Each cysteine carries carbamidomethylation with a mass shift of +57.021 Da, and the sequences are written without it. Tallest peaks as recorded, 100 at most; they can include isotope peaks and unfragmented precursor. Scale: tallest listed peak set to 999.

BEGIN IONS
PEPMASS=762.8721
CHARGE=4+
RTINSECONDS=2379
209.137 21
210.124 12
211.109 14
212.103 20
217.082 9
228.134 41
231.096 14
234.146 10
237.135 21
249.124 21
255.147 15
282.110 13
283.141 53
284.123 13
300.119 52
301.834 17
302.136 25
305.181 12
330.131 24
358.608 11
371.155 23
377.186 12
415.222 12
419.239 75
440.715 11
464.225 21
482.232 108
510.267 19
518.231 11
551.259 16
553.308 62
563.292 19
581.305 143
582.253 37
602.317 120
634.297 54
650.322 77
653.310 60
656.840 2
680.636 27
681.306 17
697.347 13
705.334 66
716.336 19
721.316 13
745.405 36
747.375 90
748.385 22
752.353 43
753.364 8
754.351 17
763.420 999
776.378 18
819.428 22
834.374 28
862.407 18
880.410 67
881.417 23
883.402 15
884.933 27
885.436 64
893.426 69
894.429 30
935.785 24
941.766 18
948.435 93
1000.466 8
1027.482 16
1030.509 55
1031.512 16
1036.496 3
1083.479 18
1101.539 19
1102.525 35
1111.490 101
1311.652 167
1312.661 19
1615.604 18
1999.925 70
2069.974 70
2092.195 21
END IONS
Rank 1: QVPGGAPSDAVATESNQQPIAHGAYPGTAEK (confidence 90%)
Modifications: none
Mass error: +0.3 ppm
Bonds covered: 11 of 30
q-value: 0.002
From protein: RRM domain-containing protein (SMACR_00702, A0A8S8ZWS9)
Protein positions: 249-279
Protein's organism: Sordaria macrospora
Observed mass: 3047.459 Da
What each peak is:
m/z 602.317: y(6)
m/z 893.426: y(9)
m/z 1030.509: y(10)
m/z 1101.539: y(11)
m/z 551.259: y(11)^2+
m/z 1311.652: y(13)
m/z 884.933: y(17)^2+
m/z 2069.974: y(20)
m/z 747.375: y(22)^3+
m/z 228.134: b(2)
m/z 510.267: b(6)
m/z 880.410: b(10)
m/z 210.124: b(2)-H2O
m/z 211.109: b(2)-NH3
m/z 862.407: b(10)-H2O
m/z 212.103: internal-PGG
m/z 282.110: internal-PSD-H2O
m/z 283.141: internal-PGGA
m/z 284.123: internal-ATE-H2O
m/z 300.119: internal-PSD
m/z 302.136: internal-ATE
m/z 371.155: internal-APSD
m/z 419.239: internal-PIAH
m/z 881.417: b(10) isotope
m/z 894.429: y(9) isotope
m/z 1031.512: y(10) isotope
m/z 1312.661: y(13) isotope

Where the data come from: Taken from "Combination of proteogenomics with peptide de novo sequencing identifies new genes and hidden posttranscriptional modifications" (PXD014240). The sample was obtained from Sordaria macrospora. Sample details: strain: R19027 (wild type); genotype: wild type; genome: PRJNA391581; material: mycelium; time: 7 days; medium: BMM liquid medium; method: trypsin digestion, pH 8. Peptides were generated by digestion with trypsin.